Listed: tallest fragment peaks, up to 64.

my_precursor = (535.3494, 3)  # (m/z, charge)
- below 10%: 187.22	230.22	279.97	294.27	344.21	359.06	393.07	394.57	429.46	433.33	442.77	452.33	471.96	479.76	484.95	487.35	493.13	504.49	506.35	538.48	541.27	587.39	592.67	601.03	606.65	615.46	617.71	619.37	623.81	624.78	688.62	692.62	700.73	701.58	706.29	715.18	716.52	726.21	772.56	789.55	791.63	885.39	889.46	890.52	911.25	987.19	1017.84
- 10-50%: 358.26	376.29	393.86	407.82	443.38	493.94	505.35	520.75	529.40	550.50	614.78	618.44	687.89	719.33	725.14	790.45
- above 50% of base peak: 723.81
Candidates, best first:
1. (+229.16)-K(+229.16)QVATIEK(+229.16) [confident]
Modified residues: a TMT 6/10/11-plex tag on the N-terminus, a TMT 6/10/11-plex tag on K1 and a TMT 6/10/11-plex tag on K8
Formula: C64[13C]12H133N14[15N]3O19
Mass error: -0.8 ppm
Intensity explained: 49%
Source protein: Serine/threonine-protein kinase TAO3 (Taok3, Q8BYC6)
Organism: Mus musculus
Assigned peaks:
ion	m/z
b1(2+)	294.27
y1-H2O or b2(2+)	358.26
y1	376.29
b3(2+)	407.82
b4(2+)	443.38
y2-H2O	487.35
b5(2+)	493.94
y2	505.35
y2 M+1	506.35
precursor-H2O(3+)	529.40
b6(2+)	550.50
b1	587.39
b7(2+)	614.78
y3	618.44
y3 M+1	619.37
y4	719.33
y5	790.45
y5 M+1	791.63
b4	885.39
y6	889.46
y6 M+1	890.52

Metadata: The study covers Homo sapiens and Mus musculus. Sample details: material: sorted blood reticulocytes; method: TMT multiplexed, SPS-MS3 with FAIMS; fraction: BPRP fraction 02. Digestion: trypsin. Fragmentation mode: CID. Fragments were measured at unit resolution, so match them within 0.5 m/z.